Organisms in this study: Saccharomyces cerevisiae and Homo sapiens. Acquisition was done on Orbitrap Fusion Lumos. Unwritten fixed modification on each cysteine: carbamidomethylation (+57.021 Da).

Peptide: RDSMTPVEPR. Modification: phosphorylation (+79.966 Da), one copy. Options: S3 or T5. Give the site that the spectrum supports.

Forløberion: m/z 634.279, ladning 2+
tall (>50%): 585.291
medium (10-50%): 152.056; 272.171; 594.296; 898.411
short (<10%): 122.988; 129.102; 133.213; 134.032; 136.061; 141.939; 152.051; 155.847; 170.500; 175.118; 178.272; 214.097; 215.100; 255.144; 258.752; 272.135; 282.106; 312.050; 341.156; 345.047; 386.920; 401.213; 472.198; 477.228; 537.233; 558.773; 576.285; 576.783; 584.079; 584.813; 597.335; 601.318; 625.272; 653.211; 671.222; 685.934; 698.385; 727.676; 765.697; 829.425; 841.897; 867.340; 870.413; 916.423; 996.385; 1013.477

Localization to S3 is in line with y(6) at 698.385 and y(7) at 829.425; localization to T5 is not. It is on S3, making the peptide RDS(+79.97)MTPVEPR.

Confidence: 0.99
Matched peaks: 175.118 y(1), 272.171 y(2), 401.213 y(3), 597.335 y(5), 698.385 y(6), 829.425 y(7), 272.135 b(2), 671.222 b(5), 867.340 b(7), 996.385 b(8), 255.144 y(2)-NH3, 1013.477 y(9)-H3PO4, 341.156 b(3)-H3PO4, 472.198 b(4)-H3PO4, 653.211 b(5)-H2O, 898.411 b(8)-H3PO4, 585.291 p-H3PO4²⁺, 625.272 p-H2O²⁺